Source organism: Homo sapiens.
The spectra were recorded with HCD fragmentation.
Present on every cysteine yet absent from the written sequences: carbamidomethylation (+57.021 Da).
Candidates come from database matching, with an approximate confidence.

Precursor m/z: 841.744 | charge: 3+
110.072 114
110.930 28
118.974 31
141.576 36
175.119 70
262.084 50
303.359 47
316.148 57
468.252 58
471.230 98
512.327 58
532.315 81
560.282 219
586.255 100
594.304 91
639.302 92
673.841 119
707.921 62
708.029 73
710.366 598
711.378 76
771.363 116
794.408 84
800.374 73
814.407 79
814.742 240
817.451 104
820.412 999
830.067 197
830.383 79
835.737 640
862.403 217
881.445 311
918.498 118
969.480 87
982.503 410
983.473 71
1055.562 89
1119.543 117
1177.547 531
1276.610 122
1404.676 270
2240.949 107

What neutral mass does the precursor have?
2522.210 Da. Working: subtract the proton mass 1.00728 from the m/z, then multiply by 3.

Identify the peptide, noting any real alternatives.
1. RAQDDYISLDVQHTSSISGM[+15.9949]KR, probability 0.99

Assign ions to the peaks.
y1+ 175.119; y5+ 594.304; y7+ 794.408; y8+ 881.445; y9+ 982.503; y10+ 1119.543; y10++ 560.282; y12++ 673.841; y17++ 969.480; b4+ 471.230; b5+ 586.255; b7+ 862.403; b10+ 1177.547; b11+ 1276.610; b12+ 1404.676; b13++ 771.363; y8-CH4SO+ 817.451; y9-CH4SO+ 918.498; y10-CH4SO+ 1055.562; p-CH4SO+++ 820.412; p-H2O+++ 835.737; internal-SLD 316.148; imm. H 110.072

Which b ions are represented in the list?
b4, b5, b7, b10, b11, b12 and b13.

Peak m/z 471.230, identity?
The annotation at m/z 471.230 is b4+, which stands for the first 4 residues (RAQD), charge 1+.

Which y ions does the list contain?
y1, y5, y7, y8, y9, y10, y12 and y17.